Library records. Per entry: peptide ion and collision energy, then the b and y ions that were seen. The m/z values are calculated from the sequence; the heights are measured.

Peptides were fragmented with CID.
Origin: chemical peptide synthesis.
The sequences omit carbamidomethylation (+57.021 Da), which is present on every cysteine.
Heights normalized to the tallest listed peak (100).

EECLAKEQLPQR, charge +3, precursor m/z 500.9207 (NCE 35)
    175.119		1 y_1
    200.619		12 y_3++
    257.161		3 y_4++
    259.092		2 b_2
    303.178		2 y_2
    321.190		1 y_5++
    385.711		10 y_6++
    400.230		100 y_3
    430.695		5 b_7++
    449.759		69 y_7++
    485.277		63 y_8++
    494.724		2 b_8++
    513.314		13 y_4
    541.819		61 y_9++
    551.266		5 b_9++
    603.244		2 b_5
    621.835		15 y_10++
    641.373		4 y_5
    770.416		1 y_6

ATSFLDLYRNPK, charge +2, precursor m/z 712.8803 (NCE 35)
    244.166		22 y_2
    514.310		22 y_4
    520.277		22 b_5
    583.322		22 y_9++
    626.838		100 y_10++
    635.304		22 b_6
    639.828		11 b_11++
    677.373		56 y_5
    748.388		33 b_7
    790.457		56 y_6
    905.484		44 y_7
    911.451		22 b_8
    1018.568		22 y_8
    1067.552		22 b_9
    1181.595		33 b_10
    1252.668		11 y_10

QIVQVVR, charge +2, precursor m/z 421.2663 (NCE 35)
    175.119		53 y_1
    242.150		27 b_2
    251.161		11 y_4++
    274.187		100 y_2
    300.695		79 y_5++
    341.218		8 b_3
    373.256		100 y_3
    469.277		1 b_4
    501.314		90 y_4
    568.345		3 b_5
    600.383		69 y_5
    667.414		3 b_6

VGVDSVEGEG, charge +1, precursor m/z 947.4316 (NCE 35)
    371.193		10 b_4
    391.146		3 y_4
    458.225		8 b_5
    490.214		4 y_5
    557.293		14 b_6
    577.246		6 y_6
    686.336		30 b_7
    692.273		2 y_7
    743.357		13 b_8
    791.342		3 y_8
    872.400		100 b_9

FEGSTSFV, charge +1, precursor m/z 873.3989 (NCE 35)
    265.155		5 y_2
    277.118		14 b_2
    334.140		48 b_3
    352.187		5 y_3
    421.172		11 b_4
    453.234		11 y_4
    522.219		18 b_5
    540.266		7 y_5
    597.288		25 y_6
    609.251		41 b_6
    726.330		5 y_7
    756.320		100 b_7

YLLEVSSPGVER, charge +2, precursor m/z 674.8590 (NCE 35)
    277.155		16 b_2
    304.162		3 y_2
    390.239		9 b_3
    403.230		1 y_3
    460.251		3 y_4
    519.281		19 b_4
    536.785		18 y_10++
    557.304		57 y_5
    593.327		2 y_11++
    618.350		41 b_5
    644.336		40 y_6
    705.382		12 b_6
    731.368		100 y_7
    792.414		13 b_7
    830.437		52 y_8
    889.467		3 b_8
    946.488		2 b_9
    959.479		32 y_9
    1045.556		3 b_10
    1072.563		27 y_10
    1174.599		4 b_11

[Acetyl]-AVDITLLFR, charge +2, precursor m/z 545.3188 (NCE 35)
    175.119		24 y_1
    213.123		5 b_2
    274.681		3 y_4++
    322.187		100 y_2
    325.205		3 y_5++
    328.150		27 b_3
    381.747		3 y_6++
    435.271		61 y_3
    439.261		4 y_7++
    441.234		58 b_4
    488.795		66 y_8++
    649.403		99 y_5
    655.366		27 b_6
    762.487		17 y_6
    768.450		84 b_7
    877.514		25 y_7
    915.519		28 b_8
    976.583		2 y_8

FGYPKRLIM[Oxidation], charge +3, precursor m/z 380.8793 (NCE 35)
    166.053		3 y_1
    205.097		4 b_2
    387.239		9 y_6++
    465.213		5 b_4
    468.770		17 y_7++
    488.292		4 b_8++
    497.281		100 y_8++

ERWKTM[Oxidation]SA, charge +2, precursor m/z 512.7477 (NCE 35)
    286.151		15 b_2
    324.122		5 y_3
    425.170		35 y_4
    448.226		80 y_7++
    468.224		40 b_7++
    472.230		100 b_3
    600.325		45 b_4
    701.373		10 b_5
    739.344		10 y_6

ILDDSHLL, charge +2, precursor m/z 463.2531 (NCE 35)
    227.175		32 b_2
    292.656		2 y_5++
    342.202		4 b_3
    350.169		2 y_6++
    382.245		1 y_3
    397.706		6 b_7++
    406.711		3 y_7++
    457.229		2 b_4
    469.277		2 y_4
    584.304		6 y_5
    681.320		3 b_6
    699.331		100 y_6
    794.404		2 b_7
    812.415		9 y_7

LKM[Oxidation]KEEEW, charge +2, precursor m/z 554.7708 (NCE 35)
    205.097		37 y_1
    242.186		31 b_2
    259.162		3 b_4++
    323.683		2 b_5++
    334.140		5 y_2
    388.205		6 b_6++
    389.222		13 b_3
    452.726		85 b_7++
    463.182		5 y_3
    498.229		63 y_7++
    517.317		13 b_4
    592.225		3 y_4
    646.359		11 b_5
    720.320		24 y_5
    775.402		24 b_6
    867.355		100 y_6
    904.444		61 b_7
    995.450		2 y_7

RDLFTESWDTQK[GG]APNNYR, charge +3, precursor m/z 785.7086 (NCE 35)
    272.135		3 b_2
    332.164		1 y_5++
    338.182		4 y_2
    385.219		3 b_3
    425.209		4 b_7++
    452.225		4 y_3
    488.752		7 y_7++
    518.248		1 b_8++
    532.288		11 b_4
    552.781		3 y_8++
    566.268		3 y_4
    575.762		2 b_9++
    603.305		17 y_9++
    626.286		7 b_10++
    633.336		7 b_5
    660.818		3 y_10++
    663.321		100 y_5
    690.315		3 b_11++
    734.358		60 y_6
    753.858		8 y_11++
    762.378		24 b_6
    797.374		2 y_12++
    811.384		12 b_12++
    846.902		23 b_13++
    849.410		14 b_7
    861.895		1 y_13++
    895.429		1 b_14++
    912.419		2 y_14++
    952.450		3 b_15++
    976.496		20 y_7
    985.953		2 y_15++
    1009.472		5 b_16++
    1035.489		16 b_8
    1042.495		1 y_16++
    1091.003		7 b_17++
    1100.009		2 y_17++
    1104.554		4 y_8
    1150.516		21 b_9
    1205.602		2 y_9
    1251.564		8 b_10
    1320.629		1 y_10
    1379.623		13 b_11
    1692.798		1 b_13